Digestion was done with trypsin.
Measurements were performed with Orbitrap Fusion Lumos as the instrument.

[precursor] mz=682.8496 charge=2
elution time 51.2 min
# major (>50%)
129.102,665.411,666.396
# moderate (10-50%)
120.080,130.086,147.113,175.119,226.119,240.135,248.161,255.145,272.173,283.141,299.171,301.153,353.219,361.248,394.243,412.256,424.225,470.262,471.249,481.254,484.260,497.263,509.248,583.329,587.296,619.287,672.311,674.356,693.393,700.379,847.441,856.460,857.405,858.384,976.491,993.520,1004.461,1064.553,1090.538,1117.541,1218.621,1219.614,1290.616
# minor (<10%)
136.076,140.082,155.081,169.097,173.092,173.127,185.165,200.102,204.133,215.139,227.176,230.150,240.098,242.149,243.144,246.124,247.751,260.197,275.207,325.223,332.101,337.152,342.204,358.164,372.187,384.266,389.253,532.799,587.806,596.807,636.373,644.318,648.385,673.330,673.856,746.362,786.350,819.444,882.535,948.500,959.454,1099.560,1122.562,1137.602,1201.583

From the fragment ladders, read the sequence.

Converting the precursor at m/z 682.8496 (2+) to neutral mass gives 1363.685 Da.

y series, read from the C-terminus, starting from water plus a proton (19.018):
y1 147.113: +128.095 = K
y2 248.161: +101.048 = T
y3 361.248: +113.087 = L/I
y? 636.373: +275.125 = a mass that would fit F + Q, or K + M(+15.99)
y? 693.393: +57.020 = G
y? 856.460: +163.067 = Y
y? 993.520: +137.060 = H
y? 1064.553: +71.033 = A
Last y ion to whole peptide (MH+): 300.14 = a mass that would fit H + Y, or N + W

The b-ion series, read from the N-terminus, with a start of 1.007 (one proton):
b2 173.092: +172.085 = a mass that would fit A + T
b3 301.153: +128.061 = Q
b4 372.187: +71.034 = A
b5 509.248: +137.061 = H
b6 672.311: +163.063 = Y
b? 786.350: +114.039 = a mass that would fit N, or G + G
b? 857.405: +71.055 = A
b? 1004.461: +147.056 = F
b? 1117.541: +113.080 = L/I
End of the b ladder to MH+ - H2O: 229.14 = a mass that would fit K + T

Between the cleavages of b 786.350 and y 636.373, by the precursor mass: 57.02 = G

Sequence with mass gaps: {172.085}QAHYGGAFLTK. Read L as L or I.

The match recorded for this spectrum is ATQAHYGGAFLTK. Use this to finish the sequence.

172.085 = AT (calculated 172.085)
Calculated mass 1363.688 Da; observed 1363.685 Da.

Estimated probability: 99%
Labelled peaks: y1 (147.113); y2 (248.161); y3 (361.248); y6 (636.373); y7 (693.393); y8 (856.460); y9 (993.520); y9^2 (497.263); y10 (1064.553); y11^2 (596.807); b2 (173.092); b3 (301.153); b4 (372.187); b5 (509.248); b6 (672.311); b8 (786.350); b9 (857.405); b10 (1004.461); b11 (1117.541); y1-H2O (129.102); y1-NH3 (130.086); y2-H2O (230.150); y9-NH3 (976.491); y11-H2O^2 (587.806); b2-H2O (155.081); b3-H2O (283.141); b12-NH3 (1201.583); a5 (481.254); a6 (644.318); parent-H2O^2 (673.856); imm. F (120.080); imm. Y (136.076)